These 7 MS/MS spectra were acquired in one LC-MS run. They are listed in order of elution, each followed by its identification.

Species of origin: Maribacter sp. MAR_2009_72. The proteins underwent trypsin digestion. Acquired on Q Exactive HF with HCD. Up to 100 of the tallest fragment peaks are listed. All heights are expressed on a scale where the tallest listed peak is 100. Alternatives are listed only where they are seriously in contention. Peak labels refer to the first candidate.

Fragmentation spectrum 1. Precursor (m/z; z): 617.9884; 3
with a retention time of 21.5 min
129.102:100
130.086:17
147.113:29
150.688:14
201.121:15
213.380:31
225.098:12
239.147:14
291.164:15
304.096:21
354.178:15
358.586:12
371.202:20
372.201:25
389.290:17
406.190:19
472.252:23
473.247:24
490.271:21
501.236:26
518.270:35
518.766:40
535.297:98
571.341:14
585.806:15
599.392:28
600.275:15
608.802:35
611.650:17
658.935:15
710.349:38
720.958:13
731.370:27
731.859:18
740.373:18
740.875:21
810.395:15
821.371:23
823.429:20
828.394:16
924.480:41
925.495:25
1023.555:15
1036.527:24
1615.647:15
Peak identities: 147.11 (y1 +K) | 472.25 (y4 +SHT) | 710.35 (y6 +TH) | 823.43 (y7 +L) | 924.48 (y8 +T) | 1023.56 (y9 +V) | 740.37 (y14++) | 372.20 (b3 +KGW) | 828.39 (b8) | 129.10 (y1-H2O) | 130.09 (y1-NH3) | 731.37 (y14-H2O++) | 731.86 (y14-NH3++) | 810.40 (b8-H2O) | 406.19 (b8-NH3++) | 611.65 (prec-H2O+++) | 740.88 (y14++ M+1)
Best hit: KGWPGNSTVTLTHSHTK as its M+1 isotope (high, 90%)
Explained intensity: 41%

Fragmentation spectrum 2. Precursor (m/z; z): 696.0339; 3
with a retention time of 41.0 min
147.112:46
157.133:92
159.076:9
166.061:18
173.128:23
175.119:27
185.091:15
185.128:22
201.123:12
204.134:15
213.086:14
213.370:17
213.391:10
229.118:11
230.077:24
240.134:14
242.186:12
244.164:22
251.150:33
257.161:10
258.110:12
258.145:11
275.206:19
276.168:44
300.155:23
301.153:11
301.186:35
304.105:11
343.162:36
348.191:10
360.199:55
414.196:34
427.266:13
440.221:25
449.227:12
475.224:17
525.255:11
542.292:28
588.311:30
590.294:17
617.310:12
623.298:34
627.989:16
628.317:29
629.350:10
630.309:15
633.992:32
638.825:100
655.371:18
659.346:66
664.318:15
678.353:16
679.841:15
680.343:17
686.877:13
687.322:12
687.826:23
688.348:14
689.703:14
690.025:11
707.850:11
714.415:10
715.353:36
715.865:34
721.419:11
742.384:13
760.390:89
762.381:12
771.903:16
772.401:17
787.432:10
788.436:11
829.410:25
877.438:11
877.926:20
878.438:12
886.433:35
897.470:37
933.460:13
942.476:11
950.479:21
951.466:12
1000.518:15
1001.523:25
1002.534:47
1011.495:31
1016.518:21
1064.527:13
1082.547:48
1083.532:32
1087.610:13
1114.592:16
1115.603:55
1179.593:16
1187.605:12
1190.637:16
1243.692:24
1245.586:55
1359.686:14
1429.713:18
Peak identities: 175.12 (y1 +R) | 360.20 (y3 +NA) | 475.22 (y4 +D) | 588.31 (y5 +L) | 659.35 (y6 +A) | 760.39 (y7 +T) | 449.23 (y8++ +H) | 1011.50 (y9 +N) | 1082.55 (y10 +A) | 1245.59 (y11 +Y) | 623.30 (y11++) | 679.84 (y12++ +I) | 1429.71 (y13 +A) | 715.35 (y13++) | 771.90 (y14++ +I) | 829.41 (y15++ +D) | 886.43 (y16++ +N) | 950.48 (y17++ +K) | 633.99 (y17+++) | 185.13 (b2 +AI) | 427.27 (b4 +KN) | 542.29 (b5 +D) | 655.37 (b6 +I) | 742.38 (y7-H2O) | 440.22 (y8-H2O++) | 1064.53 (y10-H2O) | 877.44 (y16-H2O++) | 877.93 (y16-NH3++) | 157.13 (a2) | 201.12 (int(DI-CO)) | 229.12 (int(DI)) | 230.08 (int(ND)) | 242.19 (int(IK)) | 300.16 (int(DIA)) | 343.16 (int(NDI)) | 348.19 (int(AIY)) | 414.20 (int(NDIA)) | 680.34 (y12++ M+1) | 772.40 (y14++ M+1)
Best hit: AIKNDIAIYANHTALDNAR as its M+2 isotope (very high, 99%)
Explained intensity: 48%

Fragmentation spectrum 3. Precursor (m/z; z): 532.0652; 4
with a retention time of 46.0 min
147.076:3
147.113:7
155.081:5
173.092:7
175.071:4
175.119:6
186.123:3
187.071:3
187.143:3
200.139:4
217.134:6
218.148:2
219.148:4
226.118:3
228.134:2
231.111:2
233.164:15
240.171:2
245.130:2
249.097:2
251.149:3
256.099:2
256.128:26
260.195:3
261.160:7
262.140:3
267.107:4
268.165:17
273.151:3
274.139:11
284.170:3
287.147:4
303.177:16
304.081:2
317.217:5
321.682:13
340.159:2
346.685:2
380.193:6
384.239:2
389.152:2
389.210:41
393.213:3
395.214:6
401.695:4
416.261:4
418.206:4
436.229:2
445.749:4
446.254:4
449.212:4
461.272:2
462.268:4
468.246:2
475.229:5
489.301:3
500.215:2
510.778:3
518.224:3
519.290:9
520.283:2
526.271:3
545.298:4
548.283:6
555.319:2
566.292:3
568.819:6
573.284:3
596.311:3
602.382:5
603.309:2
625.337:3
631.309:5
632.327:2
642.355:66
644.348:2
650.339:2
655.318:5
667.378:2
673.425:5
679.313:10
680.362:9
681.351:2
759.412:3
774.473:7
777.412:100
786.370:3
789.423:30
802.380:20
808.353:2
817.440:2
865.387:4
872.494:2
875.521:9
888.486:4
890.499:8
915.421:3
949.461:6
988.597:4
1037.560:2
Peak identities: 147.11 (y1 +K) | 262.14 (y2 +D) | 489.30 (y4 +KV) | 602.38 (y5 +L) | 673.43 (y6 +A) | 774.47 (y7 +T) | 875.52 (y8 +T) | 988.60 (y9 +L) | 200.14 (b2 +AK) | 228.13 (b6+++) | 462.27 (b8++ +LQ) | 1037.56 (b9 +N) | 519.29 (b9++) | 568.82 (b10++ +V) | 890.50 (y16-NH3++) | 510.78 (b9-NH3++) | 667.38 (b12-NH3++)
Best hit: AKKPQELQNVLTTALKVDK as its M+1 isotope (high, 90%)
Explained intensity: 12%

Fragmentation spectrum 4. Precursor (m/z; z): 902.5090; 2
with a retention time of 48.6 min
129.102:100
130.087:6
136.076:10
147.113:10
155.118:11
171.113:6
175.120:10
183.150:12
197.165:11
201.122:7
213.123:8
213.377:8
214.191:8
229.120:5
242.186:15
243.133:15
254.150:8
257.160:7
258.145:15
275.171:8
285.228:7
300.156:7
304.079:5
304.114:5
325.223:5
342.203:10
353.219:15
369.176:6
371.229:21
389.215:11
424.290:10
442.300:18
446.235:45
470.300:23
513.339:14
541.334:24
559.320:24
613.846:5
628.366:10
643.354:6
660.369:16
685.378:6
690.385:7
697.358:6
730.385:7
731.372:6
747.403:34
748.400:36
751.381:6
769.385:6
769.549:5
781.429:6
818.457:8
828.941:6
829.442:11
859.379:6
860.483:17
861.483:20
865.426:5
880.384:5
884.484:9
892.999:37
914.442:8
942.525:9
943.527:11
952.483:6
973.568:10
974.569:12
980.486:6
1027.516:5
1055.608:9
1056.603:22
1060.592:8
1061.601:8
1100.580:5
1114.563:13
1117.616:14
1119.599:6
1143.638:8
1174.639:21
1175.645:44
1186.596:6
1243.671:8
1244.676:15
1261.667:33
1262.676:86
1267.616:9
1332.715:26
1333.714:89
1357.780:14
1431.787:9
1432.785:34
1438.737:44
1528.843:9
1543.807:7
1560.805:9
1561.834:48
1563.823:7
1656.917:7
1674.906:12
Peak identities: 147.11 (y1 +K) | 275.17 (y2 +Q) | 389.22 (y3 +N) | 446.24 (y4 +G) | 559.32 (y5 +L) | 660.37 (y6 +T) | 747.40 (y7 +S) | 860.48 (y8 +L) | 973.57 (y9 +L) | 1060.59 (y10 +S) | 1117.62 (y11 +G) | 1174.64 (y12 +G) | 1261.67 (y13 +S) | 1332.72 (y14 +A) | 1431.79 (y15 +V) | 242.19 (b2 +KI) | 371.23 (b3 +E) | 470.30 (b4 +V) | 541.33 (b5 +A) | 628.37 (b6 +S) | 829.44 (b9 +GGS) | 942.53 (b10 +L) | 1055.61 (b11 +L) | 129.10 (y1-H2O) | 130.09 (y1-NH3) | 257.16 (y2-H2O) | 258.15 (y2-NH3) | 1543.81 (y16-NH3) | 828.94 (y17-NH3++) | 353.22 (b3-H2O) | 214.19 (a2) | 442.30 (a4) | 513.34 (a5) | 893.00 (prec-NH3++) | 300.16 (int(EVA)) | 342.20 (int(IEV)) | 748.40 (y7 M+1) | 861.48 (y8 M+1) | 943.53 (b10 M+1) | 974.57 (y9 M+1) | 1056.60 (b11 M+1) | 1061.60 (y10 M+1) | 1175.65 (y12 M+1) | 1262.68 (y13 M+1) | 1333.71 (y14 M+1) | 1432.79 (y15 M+1)
Best hit: KIEVASGGSLLSTLGNQK as its M+2 isotope (very high, 99%)
Explained intensity: 67%
From protein: Na(+)-translocating NADH-quinone reductase subunit F (nqrF, A0ABY0U1D3)

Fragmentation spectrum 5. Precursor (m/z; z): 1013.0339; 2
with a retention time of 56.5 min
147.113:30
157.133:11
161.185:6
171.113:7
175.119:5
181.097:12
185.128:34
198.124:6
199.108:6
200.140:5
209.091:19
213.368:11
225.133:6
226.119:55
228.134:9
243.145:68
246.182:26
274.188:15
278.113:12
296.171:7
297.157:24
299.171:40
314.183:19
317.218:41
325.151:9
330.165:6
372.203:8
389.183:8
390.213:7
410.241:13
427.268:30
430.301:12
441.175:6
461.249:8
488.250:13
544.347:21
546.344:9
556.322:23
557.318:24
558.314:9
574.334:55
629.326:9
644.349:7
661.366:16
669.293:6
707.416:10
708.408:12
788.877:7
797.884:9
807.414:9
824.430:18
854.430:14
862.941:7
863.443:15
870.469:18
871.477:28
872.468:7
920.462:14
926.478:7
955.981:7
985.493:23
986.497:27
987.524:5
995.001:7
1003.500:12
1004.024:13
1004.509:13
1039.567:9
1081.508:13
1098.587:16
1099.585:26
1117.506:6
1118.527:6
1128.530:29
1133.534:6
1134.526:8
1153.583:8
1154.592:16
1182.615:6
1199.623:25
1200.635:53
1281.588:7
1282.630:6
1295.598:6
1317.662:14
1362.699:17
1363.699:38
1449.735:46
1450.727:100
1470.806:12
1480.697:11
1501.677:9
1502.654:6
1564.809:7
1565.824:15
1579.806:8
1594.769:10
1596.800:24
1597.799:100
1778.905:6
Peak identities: 147.11 (y1 +K) | 246.18 (y2 +V) | 317.22 (y3 +A) | 430.30 (y4 +I) | 544.35 (y5 +N) | 707.42 (y6 +Y) | 870.47 (y7 +Y) | 985.49 (y8 +D) | 1098.59 (y9 +L) | 1199.62 (y10 +T) | 1362.70 (y11 +Y) | 1449.74 (y12 +S) | 1596.80 (y13 +F) | 862.94 (y14++ +K) | 185.13 (b2 +IA) | 299.17 (b3 +N) | 427.27 (b4 +K) | 574.33 (b5 +F) | 661.37 (b6 +S) | 824.43 (b7 +Y) | 1153.58 (b10 +TLD) | 1182.62 (y10-NH3) | 854.43 (y14-NH3++) | 410.24 (b4-NH3) | 556.32 (b5-H2O) | 557.32 (b5-NH3) | 644.35 (b6-NH3) | 807.41 (b7-NH3) | 788.88 (b13-NH3++) | 157.13 (a2) | 1003.50 (prec-NH3++) | 314.18 (int(ANK)) | 330.17 (int(TLD)) | 390.21 (int(NKF)) | 441.18 (int(YYN)) | 461.25 (int(ANKF)) | 863.44 (y14++ M+1) | 871.48 (y7 M+1) | 986.50 (y8 M+1) | 1099.59 (y9 M+1) | 1154.59 (b10 M+1) | 1200.64 (y10 M+1) | 1363.70 (y11 M+1) | 1450.73 (y12 M+1) | 1597.80 (y13 M+1)
Best hit: IANKFSYTLDYYNIAVK as its M+2 isotope (very high, 99%)
Explained intensity: 63%

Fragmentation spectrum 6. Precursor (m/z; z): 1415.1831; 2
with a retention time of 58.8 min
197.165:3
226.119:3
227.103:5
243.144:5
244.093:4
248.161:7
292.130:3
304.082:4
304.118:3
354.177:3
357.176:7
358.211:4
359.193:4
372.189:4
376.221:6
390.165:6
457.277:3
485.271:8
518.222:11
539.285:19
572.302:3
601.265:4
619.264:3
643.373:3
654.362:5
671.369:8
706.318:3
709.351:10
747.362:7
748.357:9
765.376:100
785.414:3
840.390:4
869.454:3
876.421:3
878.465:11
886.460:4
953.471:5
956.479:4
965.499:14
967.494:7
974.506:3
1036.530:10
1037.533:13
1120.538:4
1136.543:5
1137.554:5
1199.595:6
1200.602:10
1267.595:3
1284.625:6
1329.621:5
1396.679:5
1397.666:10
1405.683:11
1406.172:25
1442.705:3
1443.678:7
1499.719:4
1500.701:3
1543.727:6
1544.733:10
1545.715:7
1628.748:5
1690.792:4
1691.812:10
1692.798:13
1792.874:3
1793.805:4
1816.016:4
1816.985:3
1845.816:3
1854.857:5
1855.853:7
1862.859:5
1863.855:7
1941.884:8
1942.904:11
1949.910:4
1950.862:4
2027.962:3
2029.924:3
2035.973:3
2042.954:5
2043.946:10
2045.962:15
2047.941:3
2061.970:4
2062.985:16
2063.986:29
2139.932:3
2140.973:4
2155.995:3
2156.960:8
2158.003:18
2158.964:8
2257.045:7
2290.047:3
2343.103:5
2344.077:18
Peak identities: 248.16 (y2 +TK) | 376.22 (y3 +Q) | 539.29 (y4 +Y) | 765.38 (y6 +PE) | 878.47 (y7 +L) | 965.50 (y8 +S) | 1036.53 (y9 +A) | 1199.60 (y10 +Y) | 1443.68 (y12 +N(deam)E) | 1544.73 (y13 +T) | 1691.81 (y14 +F) | 1854.86 (y15 +Y) | 1941.88 (y16 +S) | 2042.95 (y17 +T) | 2156.96 (y18 +N) | 2343.10 (y20 +SV) | 243.14 (b2 +KN) | 372.19 (b3 +E) | 485.27 (b4 +I) | 572.30 (b5 +S) | 671.37 (b6 +V) | 785.41 (b7 +N) | 886.46 (b8 +T) | 1136.54 (b10 +SY) | 1499.72 (b13 +FTN(deam)) | 1628.75 (b14 +E) | 1862.86 (b16 +YA) | 1949.91 (b17 +S) | 2062.99 (b18 +L) | 358.21 (y3-H2O) | 359.19 (y3-NH3) | 747.36 (y6-H2O) | 748.36 (y6-NH3) | 2139.93 (y18-NH3) | 226.12 (b2-NH3) | 354.18 (b3-H2O) | 956.48 (b9-NH3) | 1845.82 (b16-NH3) | 2045.96 (b18-NH3) | 457.28 (a4) | 1405.68 (prec-NH3++) | 227.10 (int(PE)) | 244.09 (int(NE)) | 292.13 (int(YQ)) | 357.18 (int(NEI)) | 390.17 (int(PEY)) | 1037.53 (y9 M+1) | 1137.55 (b10 M+1) | 1200.60 (y10 M+1) | 1855.85 (y15 M+1) | 1863.86 (b16 M+1) | 1942.90 (y16 M+1) | 2043.95 (y17 M+1) | 2063.99 (b18 M+1)
Best hit: KNEISVNTSYFTN(deam)EYASLPEYQTK as its M+2 isotope (high, 85%) / another sequence or form (very low, 15%)
Explained intensity: 65%

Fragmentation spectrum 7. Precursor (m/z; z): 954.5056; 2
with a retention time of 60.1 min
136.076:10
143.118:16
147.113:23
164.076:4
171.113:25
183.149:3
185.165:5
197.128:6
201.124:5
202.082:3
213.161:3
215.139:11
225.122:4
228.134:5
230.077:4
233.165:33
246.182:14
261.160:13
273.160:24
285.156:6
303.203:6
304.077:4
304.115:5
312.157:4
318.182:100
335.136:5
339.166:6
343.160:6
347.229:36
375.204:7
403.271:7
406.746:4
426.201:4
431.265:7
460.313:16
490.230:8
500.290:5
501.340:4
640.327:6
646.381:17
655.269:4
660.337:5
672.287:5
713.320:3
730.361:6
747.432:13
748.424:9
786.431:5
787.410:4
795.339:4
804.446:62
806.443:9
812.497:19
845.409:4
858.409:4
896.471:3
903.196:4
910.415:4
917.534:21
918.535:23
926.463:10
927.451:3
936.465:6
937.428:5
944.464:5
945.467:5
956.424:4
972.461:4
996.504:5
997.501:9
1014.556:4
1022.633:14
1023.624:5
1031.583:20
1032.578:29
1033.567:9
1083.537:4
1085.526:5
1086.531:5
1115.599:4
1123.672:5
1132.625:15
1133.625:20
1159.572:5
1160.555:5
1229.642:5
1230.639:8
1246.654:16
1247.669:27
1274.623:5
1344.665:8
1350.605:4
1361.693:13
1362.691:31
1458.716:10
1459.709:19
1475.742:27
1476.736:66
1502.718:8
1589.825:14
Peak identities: 147.11 (y1 +K) | 246.18 (y2 +V) | 347.23 (y3 +T) | 460.31 (y4 +I) | 646.38 (y6 +GE) | 747.43 (y7 +T) | 804.45 (y8 +G) | 917.53 (y9 +L) | 1031.58 (y10 +N) | 1132.63 (y11 +T) | 1246.65 (y12 +N) | 1361.69 (y13 +D) | 1475.74 (y14 +N) | 171.11 (b2 +GI) | 318.18 (b3 +F) | 431.27 (b4 +I) | 660.34 (b6 +ND) | 1159.57 (b11) | 786.43 (y8-H2O) | 1014.56 (y10-NH3) | 1115.60 (y11-NH3) | 1229.64 (y12-NH3) | 1344.67 (y13-NH3) | 1458.72 (y14-NH3) | 858.41 (b8-NH3) | 1085.53 (b10-NH3) | 143.12 (a2) | 403.27 (a4) | 197.13 (int(IT-H2O)) | 201.12 (int(TV)) | 202.08 (int(ND-CO)) | 215.14 (int(IT)) | 228.13 (int(IN)) | 230.08 (int(ND)) | 233.17 (int(IF-CO)) | 261.16 (int(IF)) | 285.16 (int(NLG)) | 343.16 (int(IND)) | 375.20 (int(FIN)) | 490.23 (int(FIND)) | 918.54 (y9 M+1) | 1032.58 (y10 M+1) | 1086.53 (b10-NH3 M+1) | 1133.63 (y11 M+1) | 1230.64 (y12-NH3 M+1) | 1362.69 (y13 M+1) | 1459.71 (y14-NH3 M+1) | 1476.74 (y14 M+1)
Best hit: GIFINDNTNLGTGEITVK as its M+2 isotope (very high, 98%)
Explained intensity: 71%
From protein: Histidine biosynthesis bifunctional protein HisB (hisB, A0ABY0UDT3)